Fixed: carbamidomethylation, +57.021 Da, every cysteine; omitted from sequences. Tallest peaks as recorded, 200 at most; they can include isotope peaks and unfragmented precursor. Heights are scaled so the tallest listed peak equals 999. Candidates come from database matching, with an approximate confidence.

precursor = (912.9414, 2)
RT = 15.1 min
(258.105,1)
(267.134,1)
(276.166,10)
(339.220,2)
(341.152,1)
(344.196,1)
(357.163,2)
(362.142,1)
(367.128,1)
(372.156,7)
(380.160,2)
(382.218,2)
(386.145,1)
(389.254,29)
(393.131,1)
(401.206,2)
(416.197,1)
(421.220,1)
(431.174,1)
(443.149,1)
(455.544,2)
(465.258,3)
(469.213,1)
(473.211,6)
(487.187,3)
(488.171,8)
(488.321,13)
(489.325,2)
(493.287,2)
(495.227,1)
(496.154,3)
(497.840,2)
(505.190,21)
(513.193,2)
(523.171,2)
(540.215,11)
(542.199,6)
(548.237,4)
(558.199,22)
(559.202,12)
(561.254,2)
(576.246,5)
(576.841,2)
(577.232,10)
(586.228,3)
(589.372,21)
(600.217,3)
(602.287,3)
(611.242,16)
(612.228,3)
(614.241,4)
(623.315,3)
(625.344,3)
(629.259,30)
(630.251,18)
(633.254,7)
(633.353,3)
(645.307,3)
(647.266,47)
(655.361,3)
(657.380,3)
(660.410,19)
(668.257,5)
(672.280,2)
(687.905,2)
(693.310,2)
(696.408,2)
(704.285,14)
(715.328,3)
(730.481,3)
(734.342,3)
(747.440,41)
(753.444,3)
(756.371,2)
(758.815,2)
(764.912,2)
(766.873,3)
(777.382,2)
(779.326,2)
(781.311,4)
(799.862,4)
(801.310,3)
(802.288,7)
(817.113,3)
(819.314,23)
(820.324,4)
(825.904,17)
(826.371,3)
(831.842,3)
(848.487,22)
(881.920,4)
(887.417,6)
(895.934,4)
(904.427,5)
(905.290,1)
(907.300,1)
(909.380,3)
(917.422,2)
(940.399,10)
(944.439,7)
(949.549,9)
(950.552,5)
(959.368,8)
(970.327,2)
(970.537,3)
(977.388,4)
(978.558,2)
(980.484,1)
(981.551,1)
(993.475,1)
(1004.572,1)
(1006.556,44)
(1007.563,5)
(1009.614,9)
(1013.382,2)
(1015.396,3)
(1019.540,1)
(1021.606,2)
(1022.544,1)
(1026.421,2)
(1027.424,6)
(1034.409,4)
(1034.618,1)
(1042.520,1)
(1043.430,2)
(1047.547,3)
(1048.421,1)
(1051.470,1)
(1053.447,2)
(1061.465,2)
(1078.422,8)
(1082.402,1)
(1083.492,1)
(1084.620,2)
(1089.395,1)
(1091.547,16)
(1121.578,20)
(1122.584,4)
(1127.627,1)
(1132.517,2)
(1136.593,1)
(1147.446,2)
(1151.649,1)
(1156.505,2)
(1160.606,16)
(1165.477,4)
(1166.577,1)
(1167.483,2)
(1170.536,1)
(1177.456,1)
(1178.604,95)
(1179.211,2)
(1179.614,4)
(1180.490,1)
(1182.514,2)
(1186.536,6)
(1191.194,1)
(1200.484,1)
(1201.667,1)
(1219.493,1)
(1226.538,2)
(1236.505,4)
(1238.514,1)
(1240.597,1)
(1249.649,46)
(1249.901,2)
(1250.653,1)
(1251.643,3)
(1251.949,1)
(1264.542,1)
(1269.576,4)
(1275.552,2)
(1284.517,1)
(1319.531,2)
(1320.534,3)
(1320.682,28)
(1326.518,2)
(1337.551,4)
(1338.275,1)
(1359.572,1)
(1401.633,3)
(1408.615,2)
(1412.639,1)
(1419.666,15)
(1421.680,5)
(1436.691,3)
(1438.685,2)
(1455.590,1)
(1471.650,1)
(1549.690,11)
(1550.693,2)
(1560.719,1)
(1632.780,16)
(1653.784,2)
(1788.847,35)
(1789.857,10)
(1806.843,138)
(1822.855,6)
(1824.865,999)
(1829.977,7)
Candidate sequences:
1. SSTNDAAGDGTTSATVLTR (prob. 99%)
Formula: C71H121N23O33 | Monoisotopic mass: 1823.8497 Da | Error: +10.2 ppm | Explained intensity: 71% | Backbone bonds with an ion: 13 of 18 | Order not shown by the fragments: T3-D5, G10-T11, T18-R19
Marked peaks: 276.166 -> y2; 372.156 -> b4-H2O; 389.254 -> y3; 488.321 -> y4; 489.325 -> y4 isotope; 505.190 -> b5; 589.372 -> y5; 629.259 -> b7-H2O; 647.266 -> b7; 660.410 -> y6; 704.285 -> b8; 747.440 -> y7; 766.873 -> y16-NH3(2+); 801.310 -> b9-H2O; 802.288 -> b9-NH3; 819.314 -> b9; 820.324 -> b9 isotope; 825.904 -> y17(2+); 848.487 -> y8; 904.427 -> precursor-NH3(2+); 959.368 -> b11-H2O; 977.388 -> b11; 1006.556 -> y10; 1007.563 -> y10 isotope; 1078.422 -> b12; 1121.578 -> y11; 1122.584 -> y11 isotope; 1147.446 -> b13-H2O; 1160.606 -> y12-H2O; 1165.477 -> b13; 1178.604 -> y12; 1179.614 -> y12 isotope; 1236.505 -> b14; 1249.649 -> y13; 1250.653 -> y13 isotope; 1319.531 -> b15-H2O; 1320.534 -> b15-NH3; 1320.682 -> y14; 1337.551 -> b15; 1549.690 -> b17; 1550.693 -> b17 isotope; 1632.780 -> y17-H2O; 1824.865 -> precursor

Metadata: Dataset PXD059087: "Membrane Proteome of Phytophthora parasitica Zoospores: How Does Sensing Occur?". The sample is from Phytophthora nicotianae. Sample details: material: zoospore flagella membrane fraction; time: zoospore stage; medium: V8 liquid medium, then 2% water agar for 7 days, zoospores released in water; extract: membrane-enriched (Mem-PER), SDS-PAGE gel band in-gel tryptic digest. Digestion was done with trypsin. Instrument for these spectra: timsTOF Pro.